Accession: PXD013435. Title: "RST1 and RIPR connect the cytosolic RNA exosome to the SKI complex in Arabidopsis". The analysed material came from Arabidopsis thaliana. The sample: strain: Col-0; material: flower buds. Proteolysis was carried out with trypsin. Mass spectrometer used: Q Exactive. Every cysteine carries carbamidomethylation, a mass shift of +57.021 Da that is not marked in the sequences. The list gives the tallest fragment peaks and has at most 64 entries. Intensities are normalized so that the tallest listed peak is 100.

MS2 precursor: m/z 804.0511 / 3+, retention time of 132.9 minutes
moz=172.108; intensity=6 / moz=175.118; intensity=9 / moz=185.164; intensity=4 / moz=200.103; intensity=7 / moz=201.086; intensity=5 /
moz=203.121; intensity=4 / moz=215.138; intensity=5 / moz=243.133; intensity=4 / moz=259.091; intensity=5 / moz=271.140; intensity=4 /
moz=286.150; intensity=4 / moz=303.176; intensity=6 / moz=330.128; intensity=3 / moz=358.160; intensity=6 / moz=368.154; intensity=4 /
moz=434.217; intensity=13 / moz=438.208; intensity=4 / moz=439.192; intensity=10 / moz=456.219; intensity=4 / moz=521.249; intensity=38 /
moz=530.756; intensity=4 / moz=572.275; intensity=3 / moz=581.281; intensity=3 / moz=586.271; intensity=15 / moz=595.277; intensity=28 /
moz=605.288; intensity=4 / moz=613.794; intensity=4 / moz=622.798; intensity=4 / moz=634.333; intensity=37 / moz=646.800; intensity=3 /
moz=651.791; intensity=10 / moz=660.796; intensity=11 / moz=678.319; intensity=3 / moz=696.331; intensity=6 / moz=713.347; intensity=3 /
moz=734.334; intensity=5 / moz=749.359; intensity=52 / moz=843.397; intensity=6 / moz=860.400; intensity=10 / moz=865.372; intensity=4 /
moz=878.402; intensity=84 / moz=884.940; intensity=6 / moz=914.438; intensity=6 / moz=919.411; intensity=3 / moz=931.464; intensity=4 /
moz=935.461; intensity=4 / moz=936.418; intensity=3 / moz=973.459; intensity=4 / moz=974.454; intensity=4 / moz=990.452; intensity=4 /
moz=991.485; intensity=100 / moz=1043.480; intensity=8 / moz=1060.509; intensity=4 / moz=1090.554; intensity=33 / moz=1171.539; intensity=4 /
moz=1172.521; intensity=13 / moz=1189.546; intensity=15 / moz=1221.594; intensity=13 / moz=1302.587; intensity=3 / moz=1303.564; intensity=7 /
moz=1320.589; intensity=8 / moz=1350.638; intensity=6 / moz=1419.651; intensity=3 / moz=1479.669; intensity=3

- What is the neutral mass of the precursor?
  The neutral mass is 2409.131 Da, from (m/z − 1.00728) × 3.

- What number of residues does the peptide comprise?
  21 amino acid residues.

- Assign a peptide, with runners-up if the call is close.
  QAANAKEFAEEMVLEDISMQR
Confidence: 99%
Close rivals: nothing close

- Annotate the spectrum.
  175.12 y1
303.18 y2
434.22 y3
521.25 y4
634.33 y5
749.36 y6
878.40 y7
991.49 y8
1090.55 y9
1221.59 y10
1350.64 y11
1479.67 y12
200.10 b2
271.14 b3
456.22 b5
931.46 b9
1060.51 b10
530.76 b10(2+)
1189.55 b11
595.28 b11(2+)
1320.59 b12
660.80 b12(2+)
1419.65 b13
286.15 y2-NH3
860.40 y7-H2O
974.45 y8-NH3
368.15 b4-NH3
438.21 b5-H2O
439.19 b5-NH3
696.33 b7-NH3
843.40 b8-NH3
914.44 b9-NH3
1043.48 b10-NH3
1171.54 b11-H2O
1172.52 b11-NH3
586.27 b11-H2O(2+)
1302.59 b12-H2O
1303.56 b12-NH3
651.79 b12-H2O(2+)
172.11 a2
201.09 AE internal
215.14 LE-CO internal
243.13 LE internal
259.09 EE internal
330.13 AEE internal
358.16 LED internal